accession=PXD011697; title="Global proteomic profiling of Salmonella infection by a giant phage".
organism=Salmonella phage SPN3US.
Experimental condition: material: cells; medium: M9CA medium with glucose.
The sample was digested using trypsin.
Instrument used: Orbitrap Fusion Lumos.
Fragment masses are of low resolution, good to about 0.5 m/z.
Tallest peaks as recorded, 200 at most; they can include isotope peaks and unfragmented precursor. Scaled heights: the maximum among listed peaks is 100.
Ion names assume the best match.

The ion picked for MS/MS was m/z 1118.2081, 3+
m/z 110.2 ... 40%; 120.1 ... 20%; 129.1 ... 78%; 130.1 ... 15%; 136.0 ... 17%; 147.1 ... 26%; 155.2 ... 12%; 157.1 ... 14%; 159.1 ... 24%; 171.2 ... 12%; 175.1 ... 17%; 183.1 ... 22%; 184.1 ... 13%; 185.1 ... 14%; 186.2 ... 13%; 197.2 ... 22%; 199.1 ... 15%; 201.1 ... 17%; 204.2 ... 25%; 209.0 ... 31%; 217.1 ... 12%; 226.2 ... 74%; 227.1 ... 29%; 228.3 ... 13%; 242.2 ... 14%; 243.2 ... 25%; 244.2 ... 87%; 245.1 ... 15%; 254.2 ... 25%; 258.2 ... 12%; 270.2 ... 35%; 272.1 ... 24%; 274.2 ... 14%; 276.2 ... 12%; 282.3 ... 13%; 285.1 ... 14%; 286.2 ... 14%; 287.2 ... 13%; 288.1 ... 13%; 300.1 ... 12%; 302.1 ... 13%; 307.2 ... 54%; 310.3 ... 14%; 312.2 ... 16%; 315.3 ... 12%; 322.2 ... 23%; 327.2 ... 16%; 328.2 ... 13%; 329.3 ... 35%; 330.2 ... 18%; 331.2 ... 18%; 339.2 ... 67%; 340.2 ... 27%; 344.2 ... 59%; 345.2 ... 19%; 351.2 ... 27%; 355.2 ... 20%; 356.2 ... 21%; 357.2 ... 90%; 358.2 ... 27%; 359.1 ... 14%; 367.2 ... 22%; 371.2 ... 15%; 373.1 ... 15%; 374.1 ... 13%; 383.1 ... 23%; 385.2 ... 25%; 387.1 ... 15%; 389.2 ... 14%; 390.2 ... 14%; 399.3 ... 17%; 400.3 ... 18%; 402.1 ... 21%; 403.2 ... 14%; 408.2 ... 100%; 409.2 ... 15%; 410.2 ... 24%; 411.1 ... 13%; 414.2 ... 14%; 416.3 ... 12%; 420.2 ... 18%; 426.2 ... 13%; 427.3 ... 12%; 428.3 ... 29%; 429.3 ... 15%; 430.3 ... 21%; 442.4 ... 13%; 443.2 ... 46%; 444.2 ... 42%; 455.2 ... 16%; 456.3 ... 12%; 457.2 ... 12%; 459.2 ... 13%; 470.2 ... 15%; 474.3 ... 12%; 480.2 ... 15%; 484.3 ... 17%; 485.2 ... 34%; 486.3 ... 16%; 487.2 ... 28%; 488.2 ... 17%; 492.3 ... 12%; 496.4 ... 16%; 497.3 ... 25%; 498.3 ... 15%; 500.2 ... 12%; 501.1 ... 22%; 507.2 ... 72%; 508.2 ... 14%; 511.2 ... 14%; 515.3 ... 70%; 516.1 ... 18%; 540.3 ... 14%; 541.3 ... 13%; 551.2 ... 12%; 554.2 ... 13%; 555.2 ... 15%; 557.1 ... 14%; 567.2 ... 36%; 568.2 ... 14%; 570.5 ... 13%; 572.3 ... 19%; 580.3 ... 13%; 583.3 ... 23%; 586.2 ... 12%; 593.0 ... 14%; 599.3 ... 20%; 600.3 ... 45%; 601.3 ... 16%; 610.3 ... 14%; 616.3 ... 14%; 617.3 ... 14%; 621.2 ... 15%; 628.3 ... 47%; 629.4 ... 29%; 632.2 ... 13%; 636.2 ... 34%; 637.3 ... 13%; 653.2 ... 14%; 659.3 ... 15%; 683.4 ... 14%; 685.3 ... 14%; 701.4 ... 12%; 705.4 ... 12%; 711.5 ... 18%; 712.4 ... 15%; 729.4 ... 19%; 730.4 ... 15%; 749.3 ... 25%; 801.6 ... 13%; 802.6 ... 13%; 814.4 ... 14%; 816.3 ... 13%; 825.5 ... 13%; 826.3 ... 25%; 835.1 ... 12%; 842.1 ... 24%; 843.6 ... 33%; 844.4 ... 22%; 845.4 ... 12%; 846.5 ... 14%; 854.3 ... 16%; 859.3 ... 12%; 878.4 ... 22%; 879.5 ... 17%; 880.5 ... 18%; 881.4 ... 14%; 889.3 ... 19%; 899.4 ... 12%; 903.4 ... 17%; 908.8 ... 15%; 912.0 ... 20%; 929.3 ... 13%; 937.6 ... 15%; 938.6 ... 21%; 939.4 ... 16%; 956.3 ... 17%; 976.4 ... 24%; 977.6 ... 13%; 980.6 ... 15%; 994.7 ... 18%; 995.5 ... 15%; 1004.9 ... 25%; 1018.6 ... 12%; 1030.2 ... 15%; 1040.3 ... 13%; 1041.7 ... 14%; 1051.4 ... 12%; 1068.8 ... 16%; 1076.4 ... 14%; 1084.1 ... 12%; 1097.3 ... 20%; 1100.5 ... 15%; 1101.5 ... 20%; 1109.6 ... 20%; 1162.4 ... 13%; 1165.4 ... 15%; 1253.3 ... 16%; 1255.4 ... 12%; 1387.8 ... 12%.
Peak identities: 147.1 (y1 +K), 351.2 (y3 +M(ox)G), 408.2 (y4 +G), 507.2 (y5 +V), 636.2 (y6 +E), 749.3 (y7 +L), 878.4 (y8 +E), 1165.4 (y11 +TAD), 843.6 (y16++), 912.0 (y17++ +H), 1018.6 (y19++ +NV), 244.2 (b2 +DK), 357.2 (b3 +L), 515.3 (b5 +SA), 628.3 (b6 +I), 729.4 (b7 +T), 938.6 (b17++), 129.1 (y1-H2O), 339.2 (b3-H2O), 426.2 (b4-H2O), 610.3 (b6-H2O), 1100.5 (b10-NH3), 329.3 (a3), 600.3 (a6), 110.2 (imm. H), 159.1 (imm. W), 358.2 (b3 isotope), 409.2 (y4 isotope), 508.2 (y5 isotope), 516.1 (b5 isotope), 637.3 (y6 isotope)
Proposed peptide: DKLSAITDWSAENVHHAIQATADELEVGM(ox)GK
Confidence: secure
Modifications: oxidation on M29
Chemical formula: C143H226N40O51S
Share of listed intensity explained: 27%
Bonds covered: 17 of 30
Order not fixed by the main ion series: D1-K2, S4-A5, D8-E12, N13-V14, H16-A17, I18-A20, T21-D23, M29-G30